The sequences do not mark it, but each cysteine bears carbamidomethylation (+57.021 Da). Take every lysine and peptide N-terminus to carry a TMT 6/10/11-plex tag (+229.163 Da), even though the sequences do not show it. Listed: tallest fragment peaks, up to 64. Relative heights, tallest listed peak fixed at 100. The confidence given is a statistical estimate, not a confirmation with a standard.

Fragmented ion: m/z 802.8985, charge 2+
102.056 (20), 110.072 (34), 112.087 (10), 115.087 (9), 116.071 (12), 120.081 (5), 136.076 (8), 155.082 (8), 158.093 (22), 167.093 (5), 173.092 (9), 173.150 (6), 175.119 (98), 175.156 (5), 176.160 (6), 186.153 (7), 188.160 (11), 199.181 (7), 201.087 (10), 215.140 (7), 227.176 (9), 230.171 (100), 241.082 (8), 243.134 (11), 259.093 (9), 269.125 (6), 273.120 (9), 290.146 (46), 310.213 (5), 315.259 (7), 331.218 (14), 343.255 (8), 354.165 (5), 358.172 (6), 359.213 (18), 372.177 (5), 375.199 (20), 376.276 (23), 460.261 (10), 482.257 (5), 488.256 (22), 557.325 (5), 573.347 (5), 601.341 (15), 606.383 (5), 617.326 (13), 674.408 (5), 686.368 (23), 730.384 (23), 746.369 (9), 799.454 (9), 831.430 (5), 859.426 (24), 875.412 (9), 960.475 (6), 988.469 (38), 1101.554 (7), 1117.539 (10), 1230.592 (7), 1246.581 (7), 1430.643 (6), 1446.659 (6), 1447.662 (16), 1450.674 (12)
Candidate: EELEEELEAER
Assignment confidence: tentative
Not ruled out: EELEEEIEAER (tentative)
These differ only by I and L, which have the same mass.
Observed mass: 1603.782 Da
Identified fragments for the first candidate:
* 175.12 = y1
* 375.20 = y3
* 617.33 = y5
* 746.37 = y6
* 875.41 = y7
* 1117.54 = y9
* 1246.58 = y10
* 359.21 = b1
* 488.26 = b2
* 601.34 = b3
* 730.38 = b4
* 859.43 = b5
* 988.47 = b6
* 1101.55 = b7
* 1230.59 = b8
* 158.09 = y1-17
* 358.17 = y3-17
* 331.22 = a1
* 460.26 = a2
* 573.35 = a3
* 831.43 = a5
* 960.48 = a6
* 173.09 = int. EA-28
* 201.09 = int. EA
* 215.14 = int. EL-28
* 241.08 = int. EE-18
* 243.13 = int. EL
* 259.09 = int. EE
* 354.17 = int. ELE-18
* 372.18 = int. ELE
* 102.06 = imm. E
* 112.09 = imm. R-17
* 230.17 = whole tag

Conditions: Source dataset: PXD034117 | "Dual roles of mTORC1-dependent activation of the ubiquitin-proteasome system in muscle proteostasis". Sample origin: Mus musculus. Experimental condition: material: skeletal muscle. The protein sample was treated with trypsin for digestion. Instrument | Q Exactive HF.